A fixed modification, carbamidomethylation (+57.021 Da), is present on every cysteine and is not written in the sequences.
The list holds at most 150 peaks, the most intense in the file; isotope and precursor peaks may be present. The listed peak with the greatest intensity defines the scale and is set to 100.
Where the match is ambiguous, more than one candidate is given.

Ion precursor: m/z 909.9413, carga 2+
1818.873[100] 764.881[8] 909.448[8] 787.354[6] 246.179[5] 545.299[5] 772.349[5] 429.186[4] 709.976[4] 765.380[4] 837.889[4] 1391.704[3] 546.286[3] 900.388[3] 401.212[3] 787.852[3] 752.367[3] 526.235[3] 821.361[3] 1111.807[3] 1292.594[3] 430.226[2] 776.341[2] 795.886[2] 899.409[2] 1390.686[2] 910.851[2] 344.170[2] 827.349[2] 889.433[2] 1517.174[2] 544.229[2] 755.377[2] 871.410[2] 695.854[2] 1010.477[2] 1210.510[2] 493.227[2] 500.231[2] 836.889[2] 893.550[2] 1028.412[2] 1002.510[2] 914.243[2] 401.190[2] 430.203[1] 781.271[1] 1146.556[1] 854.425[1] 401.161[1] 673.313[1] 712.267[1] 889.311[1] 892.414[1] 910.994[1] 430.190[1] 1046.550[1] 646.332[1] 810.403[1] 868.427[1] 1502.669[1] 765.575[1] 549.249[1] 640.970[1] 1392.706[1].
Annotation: 246.179 [y(2)], 401.190 [a(4)], 429.186 [b(4)], 430.190 [b(4) M+1], 430.226 [y(4)-H2O], 526.235 [b(5)], 545.299 [y(5)], 646.332 [y(6)], 673.313 [b(6)], 695.854 [y(12)²⁺], 755.377 [y(13)-H2O²⁺], 787.354 [b(14)²⁺], 787.852 [b(14)²⁺ M+1], 836.889 [b(15)²⁺], 1010.477 [b(9)], 1146.556 [y(10)], 1390.686 [y(12)], 1818.873 [precursor]
Possible peptides: {"GAYHPFTHVYTPSDVK": "very likely"}
Modified residues: none
Molecular formula: C85H119N21O24
Theoretical neutral mass: 1817.8737 Da
Mass error: -3.1 ppm
Share of listed intensity explained: 58%
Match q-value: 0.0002
Measured neutral mass: 1817.868 Da

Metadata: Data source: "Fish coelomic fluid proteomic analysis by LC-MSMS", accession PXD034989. Protein cleavage by trypsin. Spectra from timsTOF Pro.